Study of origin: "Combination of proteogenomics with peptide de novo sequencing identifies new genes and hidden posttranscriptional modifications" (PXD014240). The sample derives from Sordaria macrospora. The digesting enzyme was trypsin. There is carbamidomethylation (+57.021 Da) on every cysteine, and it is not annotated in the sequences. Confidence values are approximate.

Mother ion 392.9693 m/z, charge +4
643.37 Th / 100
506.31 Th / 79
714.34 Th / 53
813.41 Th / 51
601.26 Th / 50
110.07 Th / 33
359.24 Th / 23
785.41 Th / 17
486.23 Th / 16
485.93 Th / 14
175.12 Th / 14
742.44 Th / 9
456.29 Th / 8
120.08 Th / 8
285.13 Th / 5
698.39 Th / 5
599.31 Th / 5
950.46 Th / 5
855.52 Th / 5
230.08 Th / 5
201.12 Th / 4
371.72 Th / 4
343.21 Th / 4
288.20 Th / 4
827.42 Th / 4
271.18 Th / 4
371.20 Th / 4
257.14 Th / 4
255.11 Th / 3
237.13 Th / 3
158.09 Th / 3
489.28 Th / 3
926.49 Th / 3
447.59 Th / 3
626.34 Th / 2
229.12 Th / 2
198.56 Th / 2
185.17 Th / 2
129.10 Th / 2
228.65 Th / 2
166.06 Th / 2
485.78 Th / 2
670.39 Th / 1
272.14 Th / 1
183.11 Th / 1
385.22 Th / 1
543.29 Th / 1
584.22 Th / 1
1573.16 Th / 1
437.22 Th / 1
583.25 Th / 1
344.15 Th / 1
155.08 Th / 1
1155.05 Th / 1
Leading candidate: LDRVDDLVHFALR (confidence 99%)
Molecular formula: C70H113N21O20
Calculated mass: 1567.8471 Da
Precursor mass error: +0.6 ppm
Share of listed intensity explained: 66%
Taxon: Sordaria macrospora
Neutral mass: 1567.848 Da
Residues the ladder does not order: none
Interpreted peaks: immonium F = 120.08, y1-17 = 158.09, y1 = 175.12, a2 = 201.12, b2 = 229.12, internal-VH = 237.13, internal-HF-28 = 257.14, y2-17 = 271.18, internal-DR = 272.14, internal-HF = 285.13, y2 = 288.20, internal-DDL = 344.15, y3 = 359.24, internal-DRV = 371.20, y6^2+ = 371.72, b3 = 385.22, y11^3+ = 447.59, y8^2+ = 485.78, y12^3+ = 485.93, internal-DRVD = 486.23, y4-17 = 489.28, y4 = 506.31, y9^2+ = 543.29, b5 = 599.31, y5-17 = 626.34, y5 = 643.37, b6 = 714.34, y6 = 742.44, b7 = 827.42, y7 = 855.52, b8 = 926.49